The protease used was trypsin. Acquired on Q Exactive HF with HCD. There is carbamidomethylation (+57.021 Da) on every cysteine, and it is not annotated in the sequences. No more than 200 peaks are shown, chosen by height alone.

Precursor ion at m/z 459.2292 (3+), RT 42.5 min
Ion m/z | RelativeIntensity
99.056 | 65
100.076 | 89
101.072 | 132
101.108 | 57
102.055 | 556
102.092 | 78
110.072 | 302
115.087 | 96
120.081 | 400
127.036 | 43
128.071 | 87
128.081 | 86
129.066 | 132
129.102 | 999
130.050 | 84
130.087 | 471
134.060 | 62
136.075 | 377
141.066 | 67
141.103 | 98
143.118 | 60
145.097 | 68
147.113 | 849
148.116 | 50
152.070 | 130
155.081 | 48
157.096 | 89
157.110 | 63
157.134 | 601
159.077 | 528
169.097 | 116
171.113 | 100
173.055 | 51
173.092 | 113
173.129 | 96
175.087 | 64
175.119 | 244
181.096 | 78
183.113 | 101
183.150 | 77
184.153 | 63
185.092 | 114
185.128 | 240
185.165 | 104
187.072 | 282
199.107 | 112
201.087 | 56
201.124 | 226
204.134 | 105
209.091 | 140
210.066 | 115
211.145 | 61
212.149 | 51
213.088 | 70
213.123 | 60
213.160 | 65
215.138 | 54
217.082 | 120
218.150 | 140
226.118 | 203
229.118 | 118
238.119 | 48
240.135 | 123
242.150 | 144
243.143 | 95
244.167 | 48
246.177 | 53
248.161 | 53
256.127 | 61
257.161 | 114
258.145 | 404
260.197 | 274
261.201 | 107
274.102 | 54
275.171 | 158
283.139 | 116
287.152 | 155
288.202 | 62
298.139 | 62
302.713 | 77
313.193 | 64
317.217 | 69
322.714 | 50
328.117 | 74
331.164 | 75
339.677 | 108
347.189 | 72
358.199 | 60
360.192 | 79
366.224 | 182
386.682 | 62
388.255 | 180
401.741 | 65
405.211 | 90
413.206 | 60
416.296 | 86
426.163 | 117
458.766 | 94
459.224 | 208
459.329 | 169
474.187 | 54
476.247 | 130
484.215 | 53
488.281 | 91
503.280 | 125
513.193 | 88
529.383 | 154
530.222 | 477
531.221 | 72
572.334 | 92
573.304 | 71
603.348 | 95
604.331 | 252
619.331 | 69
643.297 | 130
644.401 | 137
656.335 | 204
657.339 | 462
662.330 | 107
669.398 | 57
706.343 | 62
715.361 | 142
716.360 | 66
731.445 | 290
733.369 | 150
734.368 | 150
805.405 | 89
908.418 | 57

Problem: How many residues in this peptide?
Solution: The peptide has 12 residues.

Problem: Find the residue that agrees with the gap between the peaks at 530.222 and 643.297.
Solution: The step is 113.075; leucine or isoleucine (L/I) has residue mass 113.084 and matches it.

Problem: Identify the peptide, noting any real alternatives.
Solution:
* NKGDDLETDLQK (prob. 0.99)

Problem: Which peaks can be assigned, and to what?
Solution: 101.072 = imm. Q, 101.108 = imm. K, 102.055 = imm. E, 129.102 = y1-H2O, 130.087 = y1-NH3, 147.113 = y1, 148.116 = y1 isotope, 226.118 = b2-NH3, 243.143 = b2, 257.161 = y2-H2O, 258.145 = y2-NH3, 275.171 = y2, 283.139 = b3-NH3, 386.682 = b7(2+), 388.255 = y3, 459.224 = parent(3+), 503.280 = y4, 513.193 = b5-NH3, 530.222 = b5, 531.221 = b5 isotope, 604.331 = y5, 643.297 = b6, 715.361 = y6-H2O, 716.360 = y6-H2O isotope, 733.369 = y6

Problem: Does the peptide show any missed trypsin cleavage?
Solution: The number of missed sites is 1: after K2.